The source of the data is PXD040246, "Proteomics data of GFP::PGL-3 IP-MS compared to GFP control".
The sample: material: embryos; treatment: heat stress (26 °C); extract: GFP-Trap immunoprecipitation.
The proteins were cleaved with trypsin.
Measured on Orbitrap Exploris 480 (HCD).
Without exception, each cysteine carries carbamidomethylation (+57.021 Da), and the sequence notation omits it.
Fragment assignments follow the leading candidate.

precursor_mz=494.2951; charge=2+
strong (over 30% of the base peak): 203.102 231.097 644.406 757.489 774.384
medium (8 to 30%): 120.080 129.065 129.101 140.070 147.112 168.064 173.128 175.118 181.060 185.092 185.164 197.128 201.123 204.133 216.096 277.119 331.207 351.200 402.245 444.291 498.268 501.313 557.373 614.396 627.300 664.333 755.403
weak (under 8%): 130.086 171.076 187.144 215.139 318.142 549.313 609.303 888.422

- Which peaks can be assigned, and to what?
  173.128 (internal IS-CO); 175.118 (y1); 201.123 (internal IS); 203.102 (a2); 231.097 (b2); 331.207 (y3); 444.291 (y4); 557.373 (y5); 644.406 (y6); 757.489 (y7)

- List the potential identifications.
  TEISLLGVR
How sure: secure
Other possibilities: none close

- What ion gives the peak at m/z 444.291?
  Identity of m/z 444.291: y4 - the last 4 residues (LGVR), charge 1+.

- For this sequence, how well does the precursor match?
  Expected m/z 494.2953; deviation -0.4 ppm.

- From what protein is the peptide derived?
  non-specific serine/threonine protein kinase (CELE_E02H4.6, G5EFL7), residues 293 to 301.